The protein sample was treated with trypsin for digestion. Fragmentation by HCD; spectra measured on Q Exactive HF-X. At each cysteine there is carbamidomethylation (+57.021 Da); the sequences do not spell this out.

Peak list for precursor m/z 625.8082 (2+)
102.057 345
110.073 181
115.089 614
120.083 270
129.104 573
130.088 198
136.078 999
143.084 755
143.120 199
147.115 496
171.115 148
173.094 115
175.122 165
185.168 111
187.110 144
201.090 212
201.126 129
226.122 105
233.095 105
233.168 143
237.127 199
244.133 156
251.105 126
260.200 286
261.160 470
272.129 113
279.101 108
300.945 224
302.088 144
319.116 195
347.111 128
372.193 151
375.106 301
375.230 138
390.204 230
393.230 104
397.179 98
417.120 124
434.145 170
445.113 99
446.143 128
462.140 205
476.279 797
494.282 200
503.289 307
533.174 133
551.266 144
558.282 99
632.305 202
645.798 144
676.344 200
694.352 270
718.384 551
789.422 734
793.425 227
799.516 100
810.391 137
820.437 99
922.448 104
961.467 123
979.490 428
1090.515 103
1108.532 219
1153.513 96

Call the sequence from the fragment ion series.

The neutral mass calculated from the precursor m/z 625.8082 and charge 2+ is 1249.602 Da.

Beginning at water plus a proton (19.018), read the y ions from the C-terminus:
y1 147.115: +128.097 = K
y2 260.200: +113.085 = L/I
y3 375.230: +115.030 = D
y4 476.279: +101.049 = T
y 694.352: +218.073 = a gap that may be A + M(+15.99), or M + S (this step gives no order)
y 793.425: +99.073 = V
y 979.490: +186.065 = a gap that may be W, or A + D, or E + G (this step gives no order)
y 1108.532: +129.042 = E
From the end of the y ladder to the whole peptide (MH+): 142.08 = tentatively A + A

Stepping through the b ions from the N-terminus, beginning from a proton (1.007):
b2 143.084: +142.077 = tentatively A + A
b3 272.129: +129.045 = E

The steps fix <142.077>E<186.065>V<218.073>TDLK, where a mass stands for residues that they leave open. Leu and Ile weigh the same, so both are written L.

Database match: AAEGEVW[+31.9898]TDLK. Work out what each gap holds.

- AA: calculated 142.074, observed 142.077
- GE: calculated 186.064, observed 186.065
- W[+31.9898]: calculated 218.069, observed 218.073
Peptide mass: 1249.583 Da (calculated).

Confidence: 90%
Annotated peaks:
- y1 +K, 147.115
- y2 +L, 260.200
- y3 +D, 375.230
- y4 +T, 476.279
- y5 +W[+31.9898], 694.352
- y6 +V, 793.425
- y8 +GE, 979.490
- y9 +E, 1108.532
- b2 +AA, 143.084
- b3 +E, 272.129
- y1-H2O, 129.104
- y1-NH3, 130.088
- y5-H2O, 676.344
- y9-H2O, 1090.515
- a2, 115.089
- a3, 244.133
- imm(E), 102.057